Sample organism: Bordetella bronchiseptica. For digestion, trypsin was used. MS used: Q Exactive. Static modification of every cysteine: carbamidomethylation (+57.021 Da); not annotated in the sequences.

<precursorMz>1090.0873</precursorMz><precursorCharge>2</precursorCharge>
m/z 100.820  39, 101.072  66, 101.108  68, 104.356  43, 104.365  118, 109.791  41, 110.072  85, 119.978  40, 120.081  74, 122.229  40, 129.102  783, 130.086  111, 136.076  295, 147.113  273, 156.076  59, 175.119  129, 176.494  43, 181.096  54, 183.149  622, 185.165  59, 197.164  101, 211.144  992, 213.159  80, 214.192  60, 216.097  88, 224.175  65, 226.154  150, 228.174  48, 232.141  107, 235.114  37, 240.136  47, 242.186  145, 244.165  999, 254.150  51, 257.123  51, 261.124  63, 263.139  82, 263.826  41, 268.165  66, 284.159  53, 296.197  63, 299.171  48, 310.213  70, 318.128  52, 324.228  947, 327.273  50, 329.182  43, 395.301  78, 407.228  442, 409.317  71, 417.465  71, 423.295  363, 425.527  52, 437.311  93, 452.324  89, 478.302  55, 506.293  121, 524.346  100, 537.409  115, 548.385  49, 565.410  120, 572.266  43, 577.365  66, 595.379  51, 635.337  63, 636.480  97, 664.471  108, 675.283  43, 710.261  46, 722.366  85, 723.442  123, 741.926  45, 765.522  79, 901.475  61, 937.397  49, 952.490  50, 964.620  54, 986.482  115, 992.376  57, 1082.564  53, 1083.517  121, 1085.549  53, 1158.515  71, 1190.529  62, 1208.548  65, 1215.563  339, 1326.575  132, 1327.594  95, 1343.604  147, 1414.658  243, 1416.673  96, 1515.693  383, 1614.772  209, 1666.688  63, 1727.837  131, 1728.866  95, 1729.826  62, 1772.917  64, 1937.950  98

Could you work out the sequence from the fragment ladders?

Precursor at m/z 1090.0873 and 2+, hence neutral mass 2178.160 Da.

Stepping through the y ions from the C-terminus, beginning from water plus a proton (19.018):
y1 147.113: +128.095 = K
y2 244.165: +97.052 = P
y3 407.228: +163.063 = Y
y4 506.293: +99.065 = V
y5 635.337: +129.044 = E
y6 722.366: +87.029 = S
y8 986.482: +264.116 = a gap that may be T + Y (this step gives no order)
y10 1158.515: +172.033 = a gap that may be D + G (this step gives no order)
y12 1343.604: +185.089 = a gap that may be A + N, or G + Q (this step gives no order)
y13 1414.658: +71.054 = A
y14 1515.693: +101.035 = T
y15 1614.772: +99.079 = V
y16 1727.837: +113.065 = L/I
From the last y ion to the whole peptide (MH+): 451.33 = a gap, left open

b ladder from the N-terminus, baseline proton = 1.007:
b2 242.186: +241.179 = a gap that may be K + L/I (this step gives no order)
b4 452.324: +210.138 = a gap that may be L/I + P (this step gives no order)
b5 565.410: +113.086 = L/I
b6 664.471: +99.061 = V
b7 765.522: +101.051 = T
b9 964.620: +199.098 = a gap that may be A + Q (this step gives no order)

b 964.620 plus y 1343.604 differs from the neutral mass plus two protons by 128.05 = Q
b 964.620 plus y 1158.515 differs from the neutral mass plus two protons by 57.04 = G

So far the sequence reads [gap 241.179][gap 210.138]LVTAQG[gap 172.033][gap 264.116]SEVYPK, with masses in place of the unread parts. I and L are not distinguished.

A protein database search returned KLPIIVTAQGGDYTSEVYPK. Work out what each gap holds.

KL accounts for the 241.179 gap (calc. 241.179).
PI accounts for the 210.138 gap (calc. 210.137).
GD accounts for the 172.033 gap (calc. 172.048).
YT accounts for the 264.116 gap (calc. 264.111).
The peptide's calculated mass is 2178.157 Da.

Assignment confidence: confident, 99%
Ion assignments: {"Q immonium": 101.072, "a_1": 101.108, "y_1-H2O": 129.102, "y_1-NH3": 130.086, "Y immonium": 136.076, "y_1": 147.113, "a_2": 214.192, "b_2-H2O": 224.175, "y_2-H2O": 226.154, "b_2": 242.186, "y_2": 244.165, "int(AQG)": 257.123, "int(TSE)": 318.128, "int(LPI)": 324.228, "y_3": 407.228, "int(PIIV)": 423.295, "int(LPII)": 437.311, "b_4": 452.324, "y_4": 506.293, "int(PIIVT)": 524.346, "a_5": 537.409, "b_5-NH3": 548.385, "b_5": 565.410, "int(PIIVTA)": 595.379, "y_5": 635.337, "a_6": 636.480, "b_6": 664.471, "y_6": 722.366, "b_7": 765.522, "b_9": 964.620, "y_8": 986.482, "y_9-H2O": 1083.517, "y_10": 1158.515, "y_11": 1215.563, "y_12-NH3": 1326.575, "y_12": 1343.604, "y_13": 1414.658, "y_14": 1515.693, "y_15": 1614.772, "y_16": 1727.837, "b_17": 1772.917, "y_18": 1937.950}